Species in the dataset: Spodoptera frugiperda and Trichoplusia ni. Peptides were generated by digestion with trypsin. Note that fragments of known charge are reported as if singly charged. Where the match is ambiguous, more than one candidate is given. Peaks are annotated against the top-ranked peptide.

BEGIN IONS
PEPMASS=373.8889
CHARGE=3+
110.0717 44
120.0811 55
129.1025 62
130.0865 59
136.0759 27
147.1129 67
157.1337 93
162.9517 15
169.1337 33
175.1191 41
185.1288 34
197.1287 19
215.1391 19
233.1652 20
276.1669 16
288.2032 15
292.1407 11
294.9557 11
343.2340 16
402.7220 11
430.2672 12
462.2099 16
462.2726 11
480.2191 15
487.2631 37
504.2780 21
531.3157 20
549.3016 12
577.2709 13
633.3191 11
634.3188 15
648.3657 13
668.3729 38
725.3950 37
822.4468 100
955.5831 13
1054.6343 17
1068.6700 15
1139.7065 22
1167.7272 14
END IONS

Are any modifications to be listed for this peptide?
No modifications to list.

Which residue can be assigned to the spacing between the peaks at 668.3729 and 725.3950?
The two peaks differ by 57.0221; this matches glycine (G), residue mass 57.0215.

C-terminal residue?
Lysine, symbol K.

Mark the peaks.
y(1) at 147.1129; y(3) at 343.2340; y(4) at 430.2672; y(5) at 531.3157; y(6) at 668.3729; y(7) at 725.3950; y(8) at 822.4468; b(2) at 185.1288; y(1)-18 at 129.1025; y(1)-17 at 130.0865; y(8)-18(2+) at 402.7220; a(2) at 157.1337; int(PV-28) at 169.1337; int(PV) at 197.1287; int(PGH) at 292.1407; int(PGHTS) at 480.2191; int(PGHTSP) at 577.2709; H immonium at 110.0717

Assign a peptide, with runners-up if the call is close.
LAIPGHTSPVK [very strong]

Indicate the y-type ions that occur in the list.
y1, y3, y4, y5, y6, y7 and y8.

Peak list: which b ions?
b2.